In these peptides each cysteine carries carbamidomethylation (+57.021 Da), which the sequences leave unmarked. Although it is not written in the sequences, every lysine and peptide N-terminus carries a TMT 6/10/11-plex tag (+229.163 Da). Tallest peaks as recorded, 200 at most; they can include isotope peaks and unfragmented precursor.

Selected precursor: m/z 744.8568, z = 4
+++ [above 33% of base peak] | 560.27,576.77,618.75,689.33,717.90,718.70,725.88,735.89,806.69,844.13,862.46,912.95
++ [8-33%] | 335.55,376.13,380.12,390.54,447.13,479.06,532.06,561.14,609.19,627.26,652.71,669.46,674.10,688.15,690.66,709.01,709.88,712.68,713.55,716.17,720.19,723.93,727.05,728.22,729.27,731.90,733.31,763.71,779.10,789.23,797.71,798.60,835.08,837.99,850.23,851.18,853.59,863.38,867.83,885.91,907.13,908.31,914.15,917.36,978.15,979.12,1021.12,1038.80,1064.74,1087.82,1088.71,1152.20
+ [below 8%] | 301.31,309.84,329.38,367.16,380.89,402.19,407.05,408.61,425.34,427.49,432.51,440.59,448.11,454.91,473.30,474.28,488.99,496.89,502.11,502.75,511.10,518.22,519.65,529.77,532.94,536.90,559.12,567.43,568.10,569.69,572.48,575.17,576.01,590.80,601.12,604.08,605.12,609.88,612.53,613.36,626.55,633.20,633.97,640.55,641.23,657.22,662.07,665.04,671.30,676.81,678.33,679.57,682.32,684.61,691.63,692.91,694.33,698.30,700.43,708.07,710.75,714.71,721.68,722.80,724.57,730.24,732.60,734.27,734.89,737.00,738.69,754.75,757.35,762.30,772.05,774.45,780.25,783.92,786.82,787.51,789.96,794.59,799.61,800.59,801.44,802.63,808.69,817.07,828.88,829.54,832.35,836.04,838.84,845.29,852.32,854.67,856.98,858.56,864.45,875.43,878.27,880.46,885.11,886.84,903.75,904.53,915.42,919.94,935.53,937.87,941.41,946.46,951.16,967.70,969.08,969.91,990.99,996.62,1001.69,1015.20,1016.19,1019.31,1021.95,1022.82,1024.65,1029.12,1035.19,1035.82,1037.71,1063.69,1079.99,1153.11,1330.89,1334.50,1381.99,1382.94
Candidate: CQTCAGNMTECPGHFGHIELAK
Certainty: confident
Modifications: only the fixed ones
Precursor error: +2.2 ppm
Intensity explained: 35%
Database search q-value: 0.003
Observed mass: 2975.398 Da
Explained peaks: 376.13 [y1], 447.13 [y2], 448.11 [y2 isotope], 479.06 [y11+++], 518.22 [b2], 560.27 [y3], 561.14 [y3 isotope], 576.77 [b8++], 609.19 [y14+++], 652.71 [y15+++], 669.46 [y10++], 689.33 [y4], 717.90 [y11++], 725.88 [b17+++], 779.10 [b4], 780.25 [b4 isotope], 797.71 [y12++], 844.13 [b20+++], 850.23 [b5], 851.18 [b5 isotope], 862.46 [y13++], 867.83 [b21+++], 907.13 [b6], 912.95 [y14++], 917.36 [b14++], 1087.82 [b17++], 1152.20 [b8], 1153.11 [b8 isotope]

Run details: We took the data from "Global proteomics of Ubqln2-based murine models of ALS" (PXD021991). Species listed for the study: Homo sapiens and Mus musculus. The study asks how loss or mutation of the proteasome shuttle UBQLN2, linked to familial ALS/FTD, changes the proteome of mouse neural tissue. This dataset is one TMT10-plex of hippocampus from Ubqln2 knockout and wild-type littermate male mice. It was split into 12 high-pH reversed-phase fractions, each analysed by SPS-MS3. Recorded for this sample: material: hippocampus; tmt channels: Ubqln2 knockout and wild type littermates mixed; method: TMT10-plex SPS-MS3, Orbitrap Fusion; fraction: 5. Proteins were subjected to digestion with trypsin. How were the ions fragmented? By CID. Fragment m/z values are accurate only to about 0.5.